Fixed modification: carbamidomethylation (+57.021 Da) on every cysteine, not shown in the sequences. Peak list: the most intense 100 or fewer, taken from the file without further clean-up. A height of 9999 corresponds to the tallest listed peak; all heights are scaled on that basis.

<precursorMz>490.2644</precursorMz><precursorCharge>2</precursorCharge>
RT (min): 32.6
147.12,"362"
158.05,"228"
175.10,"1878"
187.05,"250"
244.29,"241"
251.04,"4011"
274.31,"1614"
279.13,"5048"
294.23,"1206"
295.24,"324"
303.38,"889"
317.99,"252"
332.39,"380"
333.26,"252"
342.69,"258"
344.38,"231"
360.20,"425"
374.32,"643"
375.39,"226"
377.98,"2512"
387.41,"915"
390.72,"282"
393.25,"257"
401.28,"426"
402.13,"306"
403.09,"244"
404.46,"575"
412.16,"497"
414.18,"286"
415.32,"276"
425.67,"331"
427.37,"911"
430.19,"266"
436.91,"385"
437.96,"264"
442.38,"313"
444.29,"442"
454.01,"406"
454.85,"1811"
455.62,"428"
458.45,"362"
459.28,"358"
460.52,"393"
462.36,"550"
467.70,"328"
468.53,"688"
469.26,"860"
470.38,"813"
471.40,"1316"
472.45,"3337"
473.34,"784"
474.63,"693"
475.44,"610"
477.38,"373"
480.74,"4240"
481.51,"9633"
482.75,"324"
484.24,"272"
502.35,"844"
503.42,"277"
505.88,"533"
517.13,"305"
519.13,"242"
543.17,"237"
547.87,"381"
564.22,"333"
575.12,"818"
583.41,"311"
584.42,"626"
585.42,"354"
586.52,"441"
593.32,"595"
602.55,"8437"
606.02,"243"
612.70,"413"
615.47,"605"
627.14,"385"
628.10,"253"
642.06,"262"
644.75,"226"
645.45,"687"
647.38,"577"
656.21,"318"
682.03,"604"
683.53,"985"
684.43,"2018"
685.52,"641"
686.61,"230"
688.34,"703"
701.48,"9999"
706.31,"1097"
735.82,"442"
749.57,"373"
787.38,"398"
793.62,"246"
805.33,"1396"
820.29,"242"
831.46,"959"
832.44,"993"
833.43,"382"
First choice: DYVNTLVR
Match confidence: firm
Chemical formula: C43H70N12O14 | Monoisotopic mass: 978.5134 Da | Explained intensity: 55% | Bond coverage: 5 of 7 | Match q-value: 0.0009 | Stretches of unproven order: D1-Y2, N4-T5
Peak labels: y6 = 701.48; parent-H2O++ = 481.51; y5 = 602.55; b2 = 279.13; a2 = 251.04; b3 = 377.98; y6-NH3 = 684.43; y1 = 175.10; y2 = 274.31; b7 = 805.33; y4-NH3 = 471.40; b6 = 706.31; y6-H2O = 683.53; y3 = 387.41; b6-H2O = 688.34; y6-NH3 iso1 = 685.52; y5-H2O = 584.42; b5 = 593.32; b3-H2O = 360.20

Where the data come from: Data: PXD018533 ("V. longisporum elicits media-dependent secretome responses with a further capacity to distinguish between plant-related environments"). Origin (species): Verticillium longisporum. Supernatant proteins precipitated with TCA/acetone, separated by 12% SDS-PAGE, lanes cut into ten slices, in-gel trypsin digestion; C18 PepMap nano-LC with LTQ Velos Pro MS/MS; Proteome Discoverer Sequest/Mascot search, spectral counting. Experimental condition: strain: Vl43; material: culture supernatant (exoproteome); medium: simulated xylem medium; time: 4 days in test medium after 4 days pre-culture. The digest was prepared with trypsin. MS2 spectra: CID, acquired on LTQ Orbitrap Velos. Fragment m/z values are accurate only to about 0.5.